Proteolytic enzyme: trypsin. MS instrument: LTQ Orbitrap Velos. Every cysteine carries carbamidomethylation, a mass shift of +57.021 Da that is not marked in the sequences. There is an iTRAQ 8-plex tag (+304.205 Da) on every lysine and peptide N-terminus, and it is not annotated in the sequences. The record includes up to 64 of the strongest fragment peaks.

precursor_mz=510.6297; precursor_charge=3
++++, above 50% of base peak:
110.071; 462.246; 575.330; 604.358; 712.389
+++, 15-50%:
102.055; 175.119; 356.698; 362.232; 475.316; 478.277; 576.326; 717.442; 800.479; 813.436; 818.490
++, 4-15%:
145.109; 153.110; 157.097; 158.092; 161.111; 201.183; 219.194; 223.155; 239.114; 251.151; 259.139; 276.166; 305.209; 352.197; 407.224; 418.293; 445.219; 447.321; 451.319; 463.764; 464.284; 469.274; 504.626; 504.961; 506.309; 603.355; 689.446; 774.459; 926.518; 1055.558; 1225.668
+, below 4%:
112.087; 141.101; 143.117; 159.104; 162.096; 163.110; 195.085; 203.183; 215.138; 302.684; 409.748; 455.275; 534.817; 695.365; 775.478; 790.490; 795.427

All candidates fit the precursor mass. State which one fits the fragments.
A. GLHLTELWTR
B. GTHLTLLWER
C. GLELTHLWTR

Option C. How many b and y ions match? 9 for A, 3 for B and 18 for C.

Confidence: 0.99
Assigned peaks: 604.36 (b3), 575.33 (y4), 110.07 (imm H), 462.25 (y3), 712.39 (y5), 356.70 (y5(2+)), 475.32 (b2), 813.44 (y6), 362.23 (b1), 717.44 (b4), 818.49 (b5), 175.12 (y1), 800.48 (b5-H2O), 102.06 (imm E), 478.28 (b6(2+)), 447.32 (a2), 276.17 (y2), 407.22 (y6(2+)), 926.52 (y7), 239.11 (internal TH), 504.96 (p-NH3(3+)), 504.63 (p-H2O(3+)), 251.15 (internal HL), 223.16 (internal HL-CO), 352.20 (internal LTH), 305.21 (tag ion), 469.27 (b6-H2O(2+)), 259.14 (y2-NH3), 1055.56 (y8), 689.45 (a4), 158.09 (y1-NH3), 445.22 (y3-NH3), 463.76 (y7(2+)), 215.14 (internal LT), 790.49 (a5), 534.82 (b7(2+)), 795.43 (y6-H2O), 695.37 (y5-NH3), 112.09 (imm R-NH3)